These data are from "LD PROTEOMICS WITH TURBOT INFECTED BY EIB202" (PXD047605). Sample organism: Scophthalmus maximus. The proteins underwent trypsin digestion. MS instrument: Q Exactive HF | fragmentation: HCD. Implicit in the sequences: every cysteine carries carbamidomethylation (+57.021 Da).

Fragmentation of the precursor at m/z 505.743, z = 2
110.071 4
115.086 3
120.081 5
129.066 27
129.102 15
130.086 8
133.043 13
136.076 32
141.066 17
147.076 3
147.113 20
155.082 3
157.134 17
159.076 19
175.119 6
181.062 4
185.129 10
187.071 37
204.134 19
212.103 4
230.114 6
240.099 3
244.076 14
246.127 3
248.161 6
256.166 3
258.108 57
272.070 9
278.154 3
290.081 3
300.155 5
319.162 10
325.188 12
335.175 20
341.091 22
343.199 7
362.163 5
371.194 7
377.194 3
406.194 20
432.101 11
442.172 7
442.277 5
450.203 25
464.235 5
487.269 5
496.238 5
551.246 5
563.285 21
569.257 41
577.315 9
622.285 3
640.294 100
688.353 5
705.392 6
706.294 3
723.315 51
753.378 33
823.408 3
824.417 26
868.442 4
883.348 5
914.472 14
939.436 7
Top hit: ADALAYSDGK 99%
PTMs: none
Molecular formula: C43H67N11O17
Cleavages seen: 9 of 9
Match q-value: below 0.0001
Precursor neutral mass: 1009.471 Da
Assignments: 129.102 y1-H2O, 130.086 y1-NH3, 136.076 Imm-Y, 147.113 y1, 157.134 internal-AL-CO, 159.076 a2, 185.129 internal-AL, 187.071 b2, 204.134 y2, 230.114 a3, 240.099 b3-H2O, 256.166 internal-ALA, 258.108 b3, 300.155 internal-DAL, 319.162 y3, 343.199 a4, 371.194 b4, 377.194 y7^2, 406.194 y4, 551.246 y5-H2O, 569.257 y5, 622.285 y6-H2O, 640.294 y6, 753.378 y7, 824.417 y8, 939.436 y9